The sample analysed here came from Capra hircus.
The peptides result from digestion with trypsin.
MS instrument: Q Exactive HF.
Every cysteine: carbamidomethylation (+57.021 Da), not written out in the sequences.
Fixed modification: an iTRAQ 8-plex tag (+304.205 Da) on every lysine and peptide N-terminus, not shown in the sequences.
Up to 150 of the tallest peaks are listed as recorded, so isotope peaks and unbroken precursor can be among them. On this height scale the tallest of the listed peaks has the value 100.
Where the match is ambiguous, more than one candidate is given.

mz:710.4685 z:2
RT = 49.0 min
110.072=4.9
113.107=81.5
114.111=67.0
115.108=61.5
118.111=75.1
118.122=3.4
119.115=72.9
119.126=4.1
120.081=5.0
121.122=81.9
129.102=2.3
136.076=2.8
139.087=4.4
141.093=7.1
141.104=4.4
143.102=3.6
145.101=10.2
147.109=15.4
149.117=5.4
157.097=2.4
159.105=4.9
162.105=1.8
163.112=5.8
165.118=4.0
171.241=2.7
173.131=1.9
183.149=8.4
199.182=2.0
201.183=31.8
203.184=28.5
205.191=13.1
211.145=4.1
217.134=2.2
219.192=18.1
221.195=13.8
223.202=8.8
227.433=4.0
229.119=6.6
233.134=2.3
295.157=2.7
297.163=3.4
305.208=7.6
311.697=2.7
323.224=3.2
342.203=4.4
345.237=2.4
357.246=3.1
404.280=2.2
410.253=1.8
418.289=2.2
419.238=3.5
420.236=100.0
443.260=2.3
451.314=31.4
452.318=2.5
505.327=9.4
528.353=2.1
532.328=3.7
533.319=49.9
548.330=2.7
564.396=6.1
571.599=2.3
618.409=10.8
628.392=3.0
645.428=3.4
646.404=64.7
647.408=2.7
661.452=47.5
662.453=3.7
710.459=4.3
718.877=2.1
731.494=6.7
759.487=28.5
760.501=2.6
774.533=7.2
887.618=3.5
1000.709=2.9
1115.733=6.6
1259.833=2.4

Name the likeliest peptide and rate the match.
1) DILLPLK [0.99]

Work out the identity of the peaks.
reporter	113.107
reporter	114.111
reporter	115.108
reporter	118.111
reporter	118.122
reporter	119.115
reporter	121.122
internal-LP-28	183.149
internal-LP	211.145
cleaved tag	305.208
b1	420.236
y1	451.314
y1 isotope	452.318
a2	505.327
b2	533.319
y2	564.396
a3	618.409
b3-18	628.392
b3	646.404
b3 isotope	647.408
y3	661.452
y3 isotope	662.453
a4	731.494
b4	759.487
y4	774.533
y5	887.618
y6	1000.709

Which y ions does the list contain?
y1, y2, y3, y4, y5 and y6.

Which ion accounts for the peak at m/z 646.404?
m/z 646.404: b3, the first 3 residues (DIL), charge 1+.

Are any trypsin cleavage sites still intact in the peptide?
Missed cleavages: none.